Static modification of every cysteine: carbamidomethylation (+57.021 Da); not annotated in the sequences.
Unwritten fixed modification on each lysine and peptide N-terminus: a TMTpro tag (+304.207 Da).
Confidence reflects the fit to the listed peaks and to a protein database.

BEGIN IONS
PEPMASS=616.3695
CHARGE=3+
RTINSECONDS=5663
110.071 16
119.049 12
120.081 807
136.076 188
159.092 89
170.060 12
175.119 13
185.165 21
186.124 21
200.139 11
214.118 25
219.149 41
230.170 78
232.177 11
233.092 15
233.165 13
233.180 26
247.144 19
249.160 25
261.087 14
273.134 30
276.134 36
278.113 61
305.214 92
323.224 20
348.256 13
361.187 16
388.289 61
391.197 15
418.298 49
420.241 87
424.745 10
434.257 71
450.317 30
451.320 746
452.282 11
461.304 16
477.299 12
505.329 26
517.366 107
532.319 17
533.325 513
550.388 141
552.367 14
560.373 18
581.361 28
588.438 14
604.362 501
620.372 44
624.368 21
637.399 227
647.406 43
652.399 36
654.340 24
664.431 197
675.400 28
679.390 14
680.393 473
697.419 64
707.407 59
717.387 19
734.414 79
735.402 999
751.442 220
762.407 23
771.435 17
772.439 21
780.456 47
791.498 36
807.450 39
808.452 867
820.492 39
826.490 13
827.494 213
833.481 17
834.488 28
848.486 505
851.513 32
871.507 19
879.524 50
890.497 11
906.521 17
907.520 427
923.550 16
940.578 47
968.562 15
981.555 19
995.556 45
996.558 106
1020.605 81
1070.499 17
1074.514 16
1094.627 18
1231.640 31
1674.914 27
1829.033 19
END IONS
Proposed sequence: DLFQVIYNVK - almost certain
PTMs: only the fixed ones
Molecular formula: C75[13C]14H141N15[15N]4O22
Theoretical neutral mass: 1846.0850 Da
Error: +0.9 ppm
Explained intensity: 55%
Cleavages seen: 9 of 9
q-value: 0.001
Taxon: Rattus norvegicus
Observed mass: 1846.087 Da
Order taken from the database: none
Assignments:
120.081: imm F
136.076: imm Y
186.124: internal NV-CO
214.118: internal NV
276.134: internal FQ
278.113: internal YN
305.214: cleaved tag
391.197: internal IYN
420.241: b1
451.320: y1
505.329: a2
533.325: b2
550.388: y2
647.406: y3-NH3
652.399: a3
664.431: y3
680.393: b3
780.456: a4
808.452: b4
827.494: y4
879.524: a5
890.497: b5-NH3
907.520: b5
923.550: y5-NH3
940.578: y5
1020.605: b6
Probably co-isolated: EVAMIFVNWK/3 at m/z 615.69, with b3 604.362, y2 637.399, b4 735.402, y3 751.442, b5 848.486, b6 995.556, b7 1094.627

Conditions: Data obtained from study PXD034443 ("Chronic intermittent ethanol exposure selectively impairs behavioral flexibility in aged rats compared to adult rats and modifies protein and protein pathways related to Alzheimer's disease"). Material from Rattus norvegicus was analysed. The sample: material: hippocampus; time: young adult (8 weeks old at start); tmt mix: ethanol gavage and water gavage rats; fraction: 19. The proteins were cleaved with trypsin. MS/MS acquired on Q Exactive HF.